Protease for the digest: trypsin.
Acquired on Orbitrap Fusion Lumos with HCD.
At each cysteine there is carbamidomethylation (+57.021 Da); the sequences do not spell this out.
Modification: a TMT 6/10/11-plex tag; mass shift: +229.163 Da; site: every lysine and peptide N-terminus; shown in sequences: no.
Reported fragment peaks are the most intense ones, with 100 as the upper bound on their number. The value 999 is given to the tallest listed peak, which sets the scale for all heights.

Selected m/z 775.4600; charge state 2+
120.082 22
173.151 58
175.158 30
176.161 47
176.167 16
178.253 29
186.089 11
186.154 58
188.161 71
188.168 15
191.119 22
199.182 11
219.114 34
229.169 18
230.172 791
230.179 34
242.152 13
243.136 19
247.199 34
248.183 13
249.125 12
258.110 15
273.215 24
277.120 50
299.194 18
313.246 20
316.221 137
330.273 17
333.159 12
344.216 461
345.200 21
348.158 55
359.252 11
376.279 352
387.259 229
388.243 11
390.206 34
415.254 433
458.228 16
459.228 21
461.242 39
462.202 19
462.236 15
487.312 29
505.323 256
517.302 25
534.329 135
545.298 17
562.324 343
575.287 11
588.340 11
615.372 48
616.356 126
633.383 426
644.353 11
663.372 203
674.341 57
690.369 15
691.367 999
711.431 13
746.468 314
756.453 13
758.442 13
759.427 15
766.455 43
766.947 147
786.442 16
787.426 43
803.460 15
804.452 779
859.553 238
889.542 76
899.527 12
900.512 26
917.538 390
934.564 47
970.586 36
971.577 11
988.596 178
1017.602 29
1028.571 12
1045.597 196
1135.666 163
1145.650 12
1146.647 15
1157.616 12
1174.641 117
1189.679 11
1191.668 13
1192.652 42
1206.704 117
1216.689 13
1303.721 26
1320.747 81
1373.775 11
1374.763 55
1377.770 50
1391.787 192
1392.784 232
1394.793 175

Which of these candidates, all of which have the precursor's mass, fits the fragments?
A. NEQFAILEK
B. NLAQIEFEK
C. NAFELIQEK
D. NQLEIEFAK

Pick C, NAFELIQEK. In terms of matched b and y ions, the counts are 6 for A, 6 for B, 16 for C and 4 for D.

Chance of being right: 0.99
Marked peaks: 376.279 y(1); 505.323 y(2); 633.383 y(3); 746.468 y(4); 859.553 y(5); 988.596 y(6); 1135.666 y(7); 1206.704 y(8); 344.216 b(1); 415.254 b(2); 562.324 b(3); 691.367 b(4); 804.452 b(5); 917.538 b(6); 1045.597 b(7); 1174.641 b(8); 359.252 y(1)-NH3; 487.312 y(2)-H2O; 615.372 y(3)-H2O; 616.356 y(3)-NH3; 970.586 y(6)-H2O; 971.577 y(6)-NH3; 1189.679 y(8)-NH3; 545.298 b(3)-NH3; 674.341 b(4)-NH3; 786.442 b(5)-H2O; 787.426 b(5)-NH3; 899.527 b(6)-H2O; 900.512 b(6)-NH3; 1028.571 b(7)-NH3; 1157.616 b(8)-NH3; 316.221 a(1); 387.259 a(2); 534.329 a(3); 663.372 a(4); 889.542 a(6); 1017.602 a(7); 1146.647 a(8); 766.455 parent-H2O(2+); 766.947 parent-NH3(2+); 191.119 internal AF-CO; 219.114 internal AF; 242.152 internal IQ; 243.136 internal EL; 249.125 internal FE-CO; 258.110 internal QE; 277.120 internal FE; 348.158 internal AFE; 390.206 internal FEL; 461.242 internal AFEL; 120.082 Imm-F; 230.172 cleaved tag